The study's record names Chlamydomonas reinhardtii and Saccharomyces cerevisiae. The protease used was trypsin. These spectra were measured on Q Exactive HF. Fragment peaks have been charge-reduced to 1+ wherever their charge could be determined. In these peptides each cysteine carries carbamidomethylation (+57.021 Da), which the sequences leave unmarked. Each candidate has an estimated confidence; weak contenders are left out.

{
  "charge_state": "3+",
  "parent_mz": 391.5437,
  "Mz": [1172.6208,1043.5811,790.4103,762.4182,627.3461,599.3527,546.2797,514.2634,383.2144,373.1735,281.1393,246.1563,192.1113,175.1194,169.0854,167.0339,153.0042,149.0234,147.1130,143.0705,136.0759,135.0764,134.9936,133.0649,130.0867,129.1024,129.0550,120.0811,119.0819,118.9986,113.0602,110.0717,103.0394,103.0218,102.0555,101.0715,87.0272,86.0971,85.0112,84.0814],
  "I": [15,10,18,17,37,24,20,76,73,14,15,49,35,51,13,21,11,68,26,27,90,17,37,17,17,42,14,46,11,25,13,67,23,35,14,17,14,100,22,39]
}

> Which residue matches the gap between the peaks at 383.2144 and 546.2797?
The two peaks differ by 163.0653; this matches tyrosine (Y), residue mass 163.0633.

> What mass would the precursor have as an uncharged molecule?
Mass (neutral) 1171.609 Da, computed as (m/z − 1.00728) × 3.

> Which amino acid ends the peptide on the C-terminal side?
Arginine, written R.

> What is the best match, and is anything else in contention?
(+42.01)-SIRDLYHAR, probability 0.99

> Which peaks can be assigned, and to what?
m/z 175.1194: y1
m/z 246.1563: y2
m/z 383.2144: y3
m/z 192.1113: y3++
m/z 546.2797: y4
m/z 1043.5811: y8
m/z 514.2634: b4
m/z 627.3461: b5
m/z 790.4103: b6
m/z 102.0555: a1
m/z 599.3527: a5
m/z 762.4182: a6
m/z 1172.6208: p
m/z 86.0971: immonium L/I
m/z 110.0717: immonium H
m/z 136.0759: immonium Y

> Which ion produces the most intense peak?
That's immonium L/I at m/z 86.0971, in other words the immonium ion of leucine or isoleucine.

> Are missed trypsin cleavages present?
The missed-cleavage count is 1, with no cut after R3.

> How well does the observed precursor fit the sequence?
theoretical_mz=391.5439; error=-0.5 ppm.

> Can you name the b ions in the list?
b4, b5 and b6.